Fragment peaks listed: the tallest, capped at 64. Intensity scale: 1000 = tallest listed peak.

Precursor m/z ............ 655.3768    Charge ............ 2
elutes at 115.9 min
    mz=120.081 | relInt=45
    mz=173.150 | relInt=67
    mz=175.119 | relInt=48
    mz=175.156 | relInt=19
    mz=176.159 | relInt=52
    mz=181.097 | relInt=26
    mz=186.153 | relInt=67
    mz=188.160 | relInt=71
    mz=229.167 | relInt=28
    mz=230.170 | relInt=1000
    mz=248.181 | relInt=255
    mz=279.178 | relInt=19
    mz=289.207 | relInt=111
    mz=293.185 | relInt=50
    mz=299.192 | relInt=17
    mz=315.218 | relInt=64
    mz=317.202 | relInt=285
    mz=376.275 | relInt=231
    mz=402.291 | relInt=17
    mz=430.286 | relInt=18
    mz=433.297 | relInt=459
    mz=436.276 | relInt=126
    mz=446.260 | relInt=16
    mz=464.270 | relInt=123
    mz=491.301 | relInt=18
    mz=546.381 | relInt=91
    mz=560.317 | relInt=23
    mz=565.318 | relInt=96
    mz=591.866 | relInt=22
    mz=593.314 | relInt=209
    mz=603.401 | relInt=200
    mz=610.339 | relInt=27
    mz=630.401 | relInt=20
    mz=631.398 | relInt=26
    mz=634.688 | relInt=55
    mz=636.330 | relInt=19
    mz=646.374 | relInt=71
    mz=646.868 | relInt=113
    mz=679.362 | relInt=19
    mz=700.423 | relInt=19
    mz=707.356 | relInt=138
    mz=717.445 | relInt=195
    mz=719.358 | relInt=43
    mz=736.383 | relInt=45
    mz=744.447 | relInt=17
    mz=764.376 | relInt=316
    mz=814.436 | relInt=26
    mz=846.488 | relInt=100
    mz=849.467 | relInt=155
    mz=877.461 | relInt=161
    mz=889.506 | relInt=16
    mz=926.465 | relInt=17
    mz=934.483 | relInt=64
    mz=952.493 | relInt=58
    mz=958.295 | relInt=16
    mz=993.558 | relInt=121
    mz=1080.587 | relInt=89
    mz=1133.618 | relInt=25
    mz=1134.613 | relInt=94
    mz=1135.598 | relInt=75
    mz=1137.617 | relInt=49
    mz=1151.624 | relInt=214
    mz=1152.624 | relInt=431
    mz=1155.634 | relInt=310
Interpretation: [+229.1629]-SFENGIGK[+229.1629]
Posterior probability: 0.99
Other contenders: none found
Formula: C53[13C]8H98N12[15N]2O17 | Monoisotopic mass: 1308.7443 Da | Matched intensity: 64% | Bond coverage: 7 of 7 | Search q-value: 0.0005 | Organism: Homo sapiens | Observed mass: 1308.739 Da | Order not fixed by the main ion series: none
Identified fragments: 230.170: tag ion | 433.297: y2 | 764.376: b5 | 317.202: b1 | 376.275: y1 | 593.314: b3 | 603.401: y4 | 717.445: y5 | 877.461: b6 | 849.467: a6 | 707.356: b4 | 436.276: a2 | 464.270: b2 | 993.558: y7 | 646.868: precursor-NH3²⁺ | 289.207: a1 | 846.488: y6 | 565.318: a3 | 546.381: y3 | 646.374: precursor-H2O²⁺ | 934.483: b7 | 736.383: a5 | 120.081: imm F | 700.423: y5-NH3 | 679.362: a4 | 446.260: b2-H2O

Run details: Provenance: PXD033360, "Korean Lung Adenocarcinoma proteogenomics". The sample analysed here came from Homo sapiens. Conditions of this sample: material: lung tissue; clinical group: never-smoker lung adenocarcinoma without EGFR or ALK alteration; extract: tryptic peptides, high-pH reversed-phase fraction, global proteome; fraction: 2. Digestion was done with trypsin. MS instrument: Q Exactive | fragmentation: HCD.